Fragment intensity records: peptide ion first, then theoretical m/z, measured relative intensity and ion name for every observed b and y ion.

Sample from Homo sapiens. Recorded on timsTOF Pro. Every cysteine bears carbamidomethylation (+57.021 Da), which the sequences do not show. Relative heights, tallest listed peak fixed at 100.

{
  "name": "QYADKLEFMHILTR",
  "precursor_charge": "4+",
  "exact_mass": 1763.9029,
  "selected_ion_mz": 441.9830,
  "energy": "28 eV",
  "peak_list": [
  {"mz": 276.17, "intensity": 27, "assignment": "y2"},
  {"mz": 320.20, "intensity": 89, "assignment": "y5++"},
  {"mz": 389.25, "intensity": 61, "assignment": "y3"},
  {"mz": 459.25, "intensity": 57, "assignment": "y7++"},
  {"mz": 502.33, "intensity": 35, "assignment": "y4"},
  {"mz": 639.39, "intensity": 49, "assignment": "y5"},
  {"mz": 917.50, "intensity": 100, "assignment": "y7"}
]
}

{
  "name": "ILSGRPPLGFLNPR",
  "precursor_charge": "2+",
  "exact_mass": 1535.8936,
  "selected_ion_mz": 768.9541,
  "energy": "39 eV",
  "peak_list": [
  {"mz": 227.18, "intensity": 93, "assignment": "b2"},
  {"mz": 272.17, "intensity": 76, "assignment": "y2"},
  {"mz": 386.21, "intensity": 39, "assignment": "y3"},
  {"mz": 499.30, "intensity": 66, "assignment": "y4"},
  {"mz": 527.33, "intensity": 100, "assignment": "b5"},
  {"mz": 646.37, "intensity": 49, "assignment": "y5"},
  {"mz": 703.39, "intensity": 69, "assignment": "y6"},
  {"mz": 721.44, "intensity": 38, "assignment": "b7"},
  {"mz": 816.47, "intensity": 44, "assignment": "y7"},
  {"mz": 834.52, "intensity": 42, "assignment": "b8"},
  {"mz": 891.54, "intensity": 32, "assignment": "b9"},
  {"mz": 913.53, "intensity": 13, "assignment": "y8"},
  {"mz": 1010.58, "intensity": 23, "assignment": "y9"},
  {"mz": 1038.61, "intensity": 58, "assignment": "b10"},
  {"mz": 1265.74, "intensity": 42, "assignment": "b12"}
]
}

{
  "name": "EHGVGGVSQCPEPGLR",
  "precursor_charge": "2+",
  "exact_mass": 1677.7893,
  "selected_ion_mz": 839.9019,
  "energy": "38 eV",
  "peak_list": [
  {"mz": 267.11, "intensity": 32, "assignment": "b2"},
  {"mz": 324.13, "intensity": 26, "assignment": "b3"},
  {"mz": 423.20, "intensity": 22, "assignment": "b4"},
  {"mz": 442.28, "intensity": 100, "assignment": "y4"},
  {"mz": 480.22, "intensity": 19, "assignment": "b5"},
  {"mz": 537.24, "intensity": 23, "assignment": "b6"},
  {"mz": 571.32, "intensity": 24, "assignment": "y5"},
  {"mz": 636.31, "intensity": 52, "assignment": "b7"},
  {"mz": 668.37, "intensity": 44, "assignment": "y6"},
  {"mz": 723.34, "intensity": 19, "assignment": "b8"},
  {"mz": 828.40, "intensity": 54, "assignment": "y7"},
  {"mz": 851.40, "intensity": 56, "assignment": "b9"},
  {"mz": 956.46, "intensity": 21, "assignment": "y8"},
  {"mz": 1043.49, "intensity": 10, "assignment": "y9"},
  {"mz": 1142.56, "intensity": 25, "assignment": "y10"},
  {"mz": 1199.58, "intensity": 14, "assignment": "y11"},
  {"mz": 1237.53, "intensity": 10, "assignment": "b12"},
  {"mz": 1256.61, "intensity": 26, "assignment": "y12"}
]
}

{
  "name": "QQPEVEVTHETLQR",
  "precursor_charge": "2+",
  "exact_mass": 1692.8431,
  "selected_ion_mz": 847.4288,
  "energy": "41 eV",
  "peak_list": [
  {"mz": 257.12, "intensity": 100, "assignment": "b2"},
  {"mz": 303.18, "intensity": 38, "assignment": "y2"},
  {"mz": 416.26, "intensity": 32, "assignment": "y3"},
  {"mz": 483.22, "intensity": 38, "assignment": "b4"},
  {"mz": 517.31, "intensity": 49, "assignment": "y4"},
  {"mz": 582.29, "intensity": 24, "assignment": "b5"},
  {"mz": 646.35, "intensity": 39, "assignment": "y5"},
  {"mz": 711.33, "intensity": 7, "assignment": "b6"},
  {"mz": 783.41, "intensity": 50, "assignment": "y6"},
  {"mz": 810.40, "intensity": 30, "assignment": "b7"},
  {"mz": 884.46, "intensity": 41, "assignment": "y7"},
  {"mz": 911.45, "intensity": 24, "assignment": "b8"},
  {"mz": 983.53, "intensity": 25, "assignment": "y8"},
  {"mz": 1112.57, "intensity": 42, "assignment": "y9"},
  {"mz": 1211.64, "intensity": 27, "assignment": "y10"},
  {"mz": 1437.73, "intensity": 31, "assignment": "y12"}
]
}

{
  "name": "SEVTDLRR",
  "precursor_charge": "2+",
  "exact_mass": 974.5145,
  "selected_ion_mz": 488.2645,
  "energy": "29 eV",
  "peak_list": [
  {"mz": 217.08, "intensity": 46, "assignment": "b2"},
  {"mz": 316.15, "intensity": 54, "assignment": "b3"},
  {"mz": 331.22, "intensity": 66, "assignment": "y2"},
  {"mz": 417.20, "intensity": 31, "assignment": "b4"},
  {"mz": 444.30, "intensity": 60, "assignment": "y3"},
  {"mz": 559.33, "intensity": 60, "assignment": "y4"},
  {"mz": 660.38, "intensity": 100, "assignment": "y5"},
  {"mz": 759.45, "intensity": 24, "assignment": "y6"},
  {"mz": 801.41, "intensity": 21, "assignment": "b7"}
]
}

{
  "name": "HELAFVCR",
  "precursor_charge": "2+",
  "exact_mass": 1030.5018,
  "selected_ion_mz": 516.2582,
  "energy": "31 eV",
  "peak_list": [
  {"mz": 335.15, "intensity": 7, "assignment": "y2"},
  {"mz": 434.22, "intensity": 49, "assignment": "y3"},
  {"mz": 451.23, "intensity": 30, "assignment": "b4"},
  {"mz": 581.29, "intensity": 100, "assignment": "y4"},
  {"mz": 697.37, "intensity": 35, "assignment": "b6"},
  {"mz": 765.41, "intensity": 16, "assignment": "y6"},
  {"mz": 857.40, "intensity": 44, "assignment": "b7"},
  {"mz": 894.45, "intensity": 46, "assignment": "y7"}
]
}

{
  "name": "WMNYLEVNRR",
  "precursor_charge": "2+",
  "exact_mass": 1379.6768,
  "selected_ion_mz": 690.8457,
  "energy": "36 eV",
  "peak_list": [
  {"mz": 432.17, "intensity": 49, "assignment": "b3"},
  {"mz": 445.26, "intensity": 83, "assignment": "y3"},
  {"mz": 544.33, "intensity": 100, "assignment": "y4"},
  {"mz": 595.23, "intensity": 13, "assignment": "b4"},
  {"mz": 673.37, "intensity": 57, "assignment": "y5"},
  {"mz": 786.46, "intensity": 15, "assignment": "y6"},
  {"mz": 1063.56, "intensity": 16, "assignment": "y8"},
  {"mz": 1206.57, "intensity": 52, "assignment": "b9"}
]
}

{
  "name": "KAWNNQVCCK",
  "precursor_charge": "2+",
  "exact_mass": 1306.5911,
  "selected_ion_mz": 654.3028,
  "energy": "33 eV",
  "peak_list": [
  {"mz": 307.14, "intensity": 34, "assignment": "y2"},
  {"mz": 386.22, "intensity": 23, "assignment": "b3"},
  {"mz": 467.17, "intensity": 57, "assignment": "y3"},
  {"mz": 500.26, "intensity": 100, "assignment": "b4"},
  {"mz": 566.24, "intensity": 19, "assignment": "y4"},
  {"mz": 694.30, "intensity": 40, "assignment": "y5"},
  {"mz": 808.34, "intensity": 24, "assignment": "y6"},
  {"mz": 841.43, "intensity": 31, "assignment": "b7"},
  {"mz": 922.39, "intensity": 40, "assignment": "y7"},
  {"mz": 1001.46, "intensity": 40, "assignment": "b8"},
  {"mz": 1108.47, "intensity": 38, "assignment": "y8"},
  {"mz": 1161.49, "intensity": 19, "assignment": "b9"}
]
}